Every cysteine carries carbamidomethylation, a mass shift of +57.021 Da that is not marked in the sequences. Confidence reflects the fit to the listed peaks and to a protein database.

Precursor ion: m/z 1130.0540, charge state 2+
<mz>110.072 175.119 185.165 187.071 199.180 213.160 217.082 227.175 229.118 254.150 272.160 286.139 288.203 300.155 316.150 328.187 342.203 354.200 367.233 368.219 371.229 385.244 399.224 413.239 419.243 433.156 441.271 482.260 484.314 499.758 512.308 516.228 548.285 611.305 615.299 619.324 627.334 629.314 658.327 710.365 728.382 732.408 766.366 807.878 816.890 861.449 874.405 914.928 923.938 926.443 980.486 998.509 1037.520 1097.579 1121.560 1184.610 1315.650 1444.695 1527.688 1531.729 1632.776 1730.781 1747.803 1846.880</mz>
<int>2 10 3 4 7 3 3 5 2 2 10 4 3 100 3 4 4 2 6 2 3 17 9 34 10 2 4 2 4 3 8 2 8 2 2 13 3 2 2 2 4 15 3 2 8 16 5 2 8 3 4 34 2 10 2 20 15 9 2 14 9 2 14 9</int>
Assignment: ADLIVDTSEMSVHELAEMLR [confident]
Modified residues: none; Chemical formula: C95H159N25O34S2; Mass error: +0.5 ppm; Share of listed intensity explained: 91%; Cleavages seen: 18 of 19; Neutral mass: 2258.093 Da
Annotated peaks:
immonium H	110.072
y1	175.119
int IV-CO	185.165
b2	187.071
int LI-CO	199.180
int IV	213.160
int DT	217.082
int LI	227.175
int DL	229.118
a3	272.160
y2	288.203
b3	300.155
int VDT	316.150
int IVD	328.187
int DLI	342.203
a4	385.244
b4	413.239
y3	419.243
int DTSE	433.156
int DLIV	441.271
a5	484.314
b5	512.308
y4	548.285
y5	619.324
b6	627.334
y11++	658.327
b7-H2O	710.365
b7	728.382
y6	732.408
y13++	766.366
y14-H2O++	807.878
y14++	816.890
y7	861.449
y15++	874.405
y16-H2O++	914.928
y16++	923.938
b9-H2O	926.443
y17++	980.486
y8	998.509
y9	1097.579
y10	1184.610
y11	1315.650
y12	1444.695
b14	1527.688
y13	1531.729
y14	1632.776
y15-NH3	1730.781
y15	1747.803
y16	1846.880

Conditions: Protease used: trypsin. Measured on Q Exactive HF (HCD).